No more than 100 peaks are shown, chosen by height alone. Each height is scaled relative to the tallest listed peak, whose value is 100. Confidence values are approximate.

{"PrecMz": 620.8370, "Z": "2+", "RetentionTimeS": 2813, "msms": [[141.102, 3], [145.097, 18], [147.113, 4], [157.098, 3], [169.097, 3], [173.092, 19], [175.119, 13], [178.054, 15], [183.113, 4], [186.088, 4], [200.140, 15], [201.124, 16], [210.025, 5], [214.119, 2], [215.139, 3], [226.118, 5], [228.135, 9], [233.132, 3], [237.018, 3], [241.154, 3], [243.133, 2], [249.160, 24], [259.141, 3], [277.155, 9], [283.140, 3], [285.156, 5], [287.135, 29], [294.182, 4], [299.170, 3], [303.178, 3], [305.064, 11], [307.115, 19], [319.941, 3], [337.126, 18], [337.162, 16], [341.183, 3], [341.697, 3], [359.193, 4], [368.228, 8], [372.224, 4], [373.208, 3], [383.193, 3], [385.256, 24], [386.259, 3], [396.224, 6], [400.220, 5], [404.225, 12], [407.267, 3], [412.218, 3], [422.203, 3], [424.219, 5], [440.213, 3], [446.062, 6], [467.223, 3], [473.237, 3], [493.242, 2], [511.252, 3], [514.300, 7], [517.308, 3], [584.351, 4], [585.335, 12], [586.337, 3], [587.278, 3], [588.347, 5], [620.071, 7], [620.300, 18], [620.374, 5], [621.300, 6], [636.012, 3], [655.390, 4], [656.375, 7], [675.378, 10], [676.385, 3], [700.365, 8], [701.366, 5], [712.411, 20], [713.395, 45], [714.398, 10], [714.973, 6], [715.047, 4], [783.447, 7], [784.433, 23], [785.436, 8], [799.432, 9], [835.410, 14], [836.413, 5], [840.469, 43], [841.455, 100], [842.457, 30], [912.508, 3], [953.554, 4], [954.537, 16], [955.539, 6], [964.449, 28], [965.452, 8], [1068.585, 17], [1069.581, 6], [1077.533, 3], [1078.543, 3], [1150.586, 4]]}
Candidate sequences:
1. TANLGAGAAQ[+0.9840]PLR - 99%
Modifications: deamidation on Q10
Formula: C52H89N17O18
Calculated mass: 1239.6571 Da
Bonds covered: 10 of 12
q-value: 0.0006
Protein match: Apolipoprotein E (Apoe, P08226)
Position in protein: 202-214
Residues the ladder does not order: T1-A2, P11-L12
Fragment assignments:
y1 +R: 175.119
y3 +PL: 385.256
y4 +Q[+0.9840]: 514.300
y5 +A: 585.335
y6 +A: 656.375
y7 +G: 713.395
y8 +A: 784.433
y9 +G: 841.455
y10 +L: 954.537
y11 +N: 1068.585
b2 +TA: 173.092
b3 +N: 287.135
b4 +L: 400.220
y3-17: 368.228
b4-17: 383.193
b5-17: 440.213
b6-17: 511.252
a2: 145.097
a3: 259.141
a4: 372.224
int. AN: 186.088
int. NL-28: 200.140
int. NL: 228.135
int. NLG: 285.156
int. ANL: 299.170
y3 isotope: 386.259
y5 isotope: 586.337
y7 isotope: 714.398
y8 isotope: 785.436
y9 isotope: 842.457
y10 isotope: 955.539
y11 isotope: 1069.581

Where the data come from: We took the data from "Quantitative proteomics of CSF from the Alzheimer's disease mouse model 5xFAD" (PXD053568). Source species: Mus musculus. Recorded for this sample: material: cerebrospinal fluid. Proteins were digested with trypsin. For these measurements the instrument was Q Exactive HF and fragmentation was done by HCD.